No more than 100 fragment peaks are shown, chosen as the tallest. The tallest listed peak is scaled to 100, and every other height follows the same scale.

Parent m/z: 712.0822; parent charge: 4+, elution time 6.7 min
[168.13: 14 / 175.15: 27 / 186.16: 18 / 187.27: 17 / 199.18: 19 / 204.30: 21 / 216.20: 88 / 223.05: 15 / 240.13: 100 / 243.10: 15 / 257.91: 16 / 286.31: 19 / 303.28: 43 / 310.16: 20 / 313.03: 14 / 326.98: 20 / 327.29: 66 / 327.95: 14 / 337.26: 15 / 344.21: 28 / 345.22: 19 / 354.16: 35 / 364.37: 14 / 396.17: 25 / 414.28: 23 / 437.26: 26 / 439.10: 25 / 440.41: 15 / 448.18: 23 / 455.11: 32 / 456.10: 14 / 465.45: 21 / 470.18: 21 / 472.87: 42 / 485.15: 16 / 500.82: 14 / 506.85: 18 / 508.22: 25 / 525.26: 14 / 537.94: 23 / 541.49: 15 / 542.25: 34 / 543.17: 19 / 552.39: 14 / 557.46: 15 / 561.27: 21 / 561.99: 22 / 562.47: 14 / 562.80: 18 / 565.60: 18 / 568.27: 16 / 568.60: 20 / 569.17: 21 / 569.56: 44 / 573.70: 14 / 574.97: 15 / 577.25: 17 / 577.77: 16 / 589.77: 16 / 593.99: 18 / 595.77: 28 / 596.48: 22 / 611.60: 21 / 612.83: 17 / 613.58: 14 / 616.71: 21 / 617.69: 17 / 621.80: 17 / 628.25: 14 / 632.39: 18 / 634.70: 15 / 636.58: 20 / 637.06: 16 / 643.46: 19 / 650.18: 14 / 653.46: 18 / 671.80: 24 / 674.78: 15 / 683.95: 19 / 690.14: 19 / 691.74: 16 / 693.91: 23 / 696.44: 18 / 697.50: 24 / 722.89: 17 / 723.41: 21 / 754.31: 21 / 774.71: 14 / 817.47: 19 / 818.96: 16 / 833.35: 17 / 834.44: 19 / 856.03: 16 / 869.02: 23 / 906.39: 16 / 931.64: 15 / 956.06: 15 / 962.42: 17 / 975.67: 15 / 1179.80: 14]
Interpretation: EQSQSQSQQNQQLQNQQHQQHQR, 99%
Modified residues: none
Calculated mass: 2844.2996 Da
Intensity explained: 18%
Bond coverage: 7 of 22
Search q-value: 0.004
Protein: Protein lethal(2)essential for life (724449, A0A7M7G737)
Position in protein: 207-229
Taxon: Apis mellifera
Neutral mass: 2844.300 Da
Order taken from the database: E1-Q12, L13-Q17
Assigned peaks:
240.13 → b2-H2O+
327.29 → b3-H2O+
303.28 → y2+
542.25 → b5-H2O+
455.11 → b4-H2O+
175.15 → y1+
696.44 → y5+
833.35 → y6+
722.89 → y11++
568.27 → y4+
440.41 → y3+

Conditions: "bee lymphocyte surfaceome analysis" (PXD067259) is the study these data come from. Sample species: Apis mellifera. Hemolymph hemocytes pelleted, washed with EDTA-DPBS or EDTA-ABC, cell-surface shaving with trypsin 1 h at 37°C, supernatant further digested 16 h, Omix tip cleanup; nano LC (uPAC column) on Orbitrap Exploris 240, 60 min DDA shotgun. Sample details: material: hemocytes; extract: cell-surface tryptic shaving peptides. Proteolytic enzyme: trypsin. Fragmentation was carried out by HCD, with Orbitrap Exploris 240 as the instrument. Expect fragment mass errors of up to 0.5 m/z.